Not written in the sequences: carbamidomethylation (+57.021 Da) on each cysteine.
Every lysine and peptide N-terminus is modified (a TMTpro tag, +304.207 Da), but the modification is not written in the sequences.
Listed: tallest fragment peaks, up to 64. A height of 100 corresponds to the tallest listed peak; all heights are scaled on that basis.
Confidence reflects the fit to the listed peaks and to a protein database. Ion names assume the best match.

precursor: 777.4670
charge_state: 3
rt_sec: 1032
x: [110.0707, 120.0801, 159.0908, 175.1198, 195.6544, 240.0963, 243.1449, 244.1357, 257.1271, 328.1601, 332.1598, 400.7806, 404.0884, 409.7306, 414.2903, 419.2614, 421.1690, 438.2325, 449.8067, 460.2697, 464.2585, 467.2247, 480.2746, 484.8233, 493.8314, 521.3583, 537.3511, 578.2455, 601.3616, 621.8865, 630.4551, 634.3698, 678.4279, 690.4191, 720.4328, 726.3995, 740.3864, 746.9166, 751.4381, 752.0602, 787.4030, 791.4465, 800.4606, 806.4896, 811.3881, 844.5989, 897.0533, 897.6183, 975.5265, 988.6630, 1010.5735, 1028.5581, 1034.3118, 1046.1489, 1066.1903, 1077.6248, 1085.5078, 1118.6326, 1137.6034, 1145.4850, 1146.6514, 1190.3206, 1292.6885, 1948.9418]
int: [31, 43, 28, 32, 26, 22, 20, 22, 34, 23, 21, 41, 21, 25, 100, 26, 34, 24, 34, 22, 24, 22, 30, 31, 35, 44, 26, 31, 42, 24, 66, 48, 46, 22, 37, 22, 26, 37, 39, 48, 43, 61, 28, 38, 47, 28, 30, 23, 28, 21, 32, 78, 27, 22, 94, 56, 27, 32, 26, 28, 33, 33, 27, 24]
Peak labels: 175.1198 y1, 464.2585 y4, 975.5265 y10, 630.4551 b3, 844.5989 b5, 897.6183 b6-18, 120.0801 imm(F)
Sequences that fit:
- VIILTAAAQGIGQAAALAFAR (probable)
Modified residues: only the fixed ones
Monoisotopic mass: 2329.3806 Da
Precursor mass error: -0.6 ppm
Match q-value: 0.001
Protein match: Dehydrogenase/reductase SDR family member 6 (BDH2, Q9BUT1)
Location: 8-28
Species: Homo sapiens
Order taken from the database: V1-I3, L4-T5, A6-I11, G12-L17, A18-A20

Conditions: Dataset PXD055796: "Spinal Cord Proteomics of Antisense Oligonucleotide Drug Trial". Organism: Homo sapiens. Post-mortem spinal cord tissue from C9orf72 ALS patients treated with the antisense oligonucleotide BIIB078, untreated C9orf72 ALS cases and controls was profiled by global proteomics to assess target engagement and proteome changes. Samples were TMT-multiplexed in two batches, each fractionated offline by high-pH reversed-phase chromatography. Conditions of this sample: run type: fraction series; material: spinal cord tissue; extract: high-pH reversed-phase peptide fraction; fraction: 87. Proteolytic enzyme: trypsin. Instrument = Orbitrap Astral; fragmentation = HCD.